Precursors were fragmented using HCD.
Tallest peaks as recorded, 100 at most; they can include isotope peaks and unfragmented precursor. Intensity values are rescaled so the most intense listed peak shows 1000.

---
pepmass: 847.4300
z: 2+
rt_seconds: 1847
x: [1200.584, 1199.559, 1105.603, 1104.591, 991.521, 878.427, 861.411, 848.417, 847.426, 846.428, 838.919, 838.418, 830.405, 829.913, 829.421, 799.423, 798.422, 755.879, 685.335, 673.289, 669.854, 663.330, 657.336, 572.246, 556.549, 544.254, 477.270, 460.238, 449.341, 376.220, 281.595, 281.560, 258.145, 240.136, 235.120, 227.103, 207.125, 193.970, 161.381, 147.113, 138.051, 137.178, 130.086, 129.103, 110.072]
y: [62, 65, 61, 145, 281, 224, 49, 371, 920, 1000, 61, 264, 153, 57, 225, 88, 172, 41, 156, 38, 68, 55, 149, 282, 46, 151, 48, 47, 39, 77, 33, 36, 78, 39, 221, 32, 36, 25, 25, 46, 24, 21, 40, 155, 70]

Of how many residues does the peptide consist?
15 residues.

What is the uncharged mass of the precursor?
Result 1692.845 Da; calc: (m/z − 1.00728) × 2.

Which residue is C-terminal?
Lysine (K)

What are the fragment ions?
147.113 y1 +K | 376.220 y3 +TQ | 477.270 y4 +T | 663.330 y6 +GE | 878.427 y8 +TN | 991.521 y9 +L | 1104.591 y10 +L | 669.854 y12 2+ +PH | 227.103 b2 +EP | 129.103 y1-H2O | 130.086 y1-NH3 | 258.145 y2-NH3 | 460.238 y4-NH3 | 861.411 y8-NH3 | 572.246 b5-H2O | 685.335 b6-H2O | 798.422 b7-H2O | 1199.559 b11-H2O | 838.418 precursor-H2O 2+ | 847.426 precursor 2+ | 207.125 int. PH-CO | 235.120 int. PH | 110.072 immonium H | 799.423 b7-H2O isotope | 838.919 precursor-H2O 2+ isotope | 1105.603 y10 isotope

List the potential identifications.
1. EPEPHLLTNGETTQK, probability 0.99